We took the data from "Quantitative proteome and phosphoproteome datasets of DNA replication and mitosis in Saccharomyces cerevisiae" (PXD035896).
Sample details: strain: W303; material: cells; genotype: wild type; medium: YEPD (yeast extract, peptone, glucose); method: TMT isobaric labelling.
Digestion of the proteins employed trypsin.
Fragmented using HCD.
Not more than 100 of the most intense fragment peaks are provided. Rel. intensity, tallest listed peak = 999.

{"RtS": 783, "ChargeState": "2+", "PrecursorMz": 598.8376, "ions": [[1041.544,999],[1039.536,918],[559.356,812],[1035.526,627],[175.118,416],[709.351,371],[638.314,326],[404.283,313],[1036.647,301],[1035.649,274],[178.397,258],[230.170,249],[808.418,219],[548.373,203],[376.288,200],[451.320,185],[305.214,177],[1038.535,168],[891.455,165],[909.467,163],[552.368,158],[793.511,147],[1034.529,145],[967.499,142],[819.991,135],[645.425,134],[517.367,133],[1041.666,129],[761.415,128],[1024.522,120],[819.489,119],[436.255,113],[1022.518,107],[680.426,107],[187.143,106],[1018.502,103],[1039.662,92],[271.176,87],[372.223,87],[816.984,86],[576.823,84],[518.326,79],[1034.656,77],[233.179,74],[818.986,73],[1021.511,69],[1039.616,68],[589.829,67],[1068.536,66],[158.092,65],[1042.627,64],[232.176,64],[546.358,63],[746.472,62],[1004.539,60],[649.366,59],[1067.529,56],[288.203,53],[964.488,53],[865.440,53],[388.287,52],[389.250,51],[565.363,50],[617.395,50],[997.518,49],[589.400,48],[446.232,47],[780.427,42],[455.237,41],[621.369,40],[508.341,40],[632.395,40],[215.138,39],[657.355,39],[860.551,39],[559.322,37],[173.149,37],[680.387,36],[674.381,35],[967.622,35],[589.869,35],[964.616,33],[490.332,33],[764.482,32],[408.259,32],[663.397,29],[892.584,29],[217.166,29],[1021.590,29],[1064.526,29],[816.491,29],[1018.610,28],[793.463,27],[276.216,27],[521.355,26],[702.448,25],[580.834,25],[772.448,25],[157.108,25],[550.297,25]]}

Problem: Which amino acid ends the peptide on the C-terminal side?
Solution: R (arginine).

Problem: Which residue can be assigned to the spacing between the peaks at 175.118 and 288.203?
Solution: The gap is 113.085, which matches leucine or isoleucine (L/I), residue mass 113.084.

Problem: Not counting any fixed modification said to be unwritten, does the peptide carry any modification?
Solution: Yes, specifically a TMTpro tag on the N-terminus.

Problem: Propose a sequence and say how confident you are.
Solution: [+304.2071]-MSDAVTIR
Certainty: high, 99%

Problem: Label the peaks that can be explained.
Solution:
mz,ion
559.36,y(5)
175.12,y(1)
709.35,b(4)
638.31,b(3)
808.42,b(5)
305.21,tag ion
891.46,b(6)-H2O
909.47,b(6)
761.42,y(7)
436.26,b(1)
271.18,y(2)-NH3
372.22,y(3)-NH3
589.83,prec-H2O 2+
158.09,y(1)-NH3
1004.54,b(7)-H2O
288.20,y(2)
389.25,y(3)
780.43,a(5)
657.36,y(6)-NH3
674.38,y(6)
408.26,a(1)
157.11,y(1)-H2O

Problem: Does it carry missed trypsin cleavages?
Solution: No, none.

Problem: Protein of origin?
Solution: Small ribosomal subunit protein eS24A (RPS24A, P0CX31), residues 1 to 8.

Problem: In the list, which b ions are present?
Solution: b1, b3, b4, b5 and b6.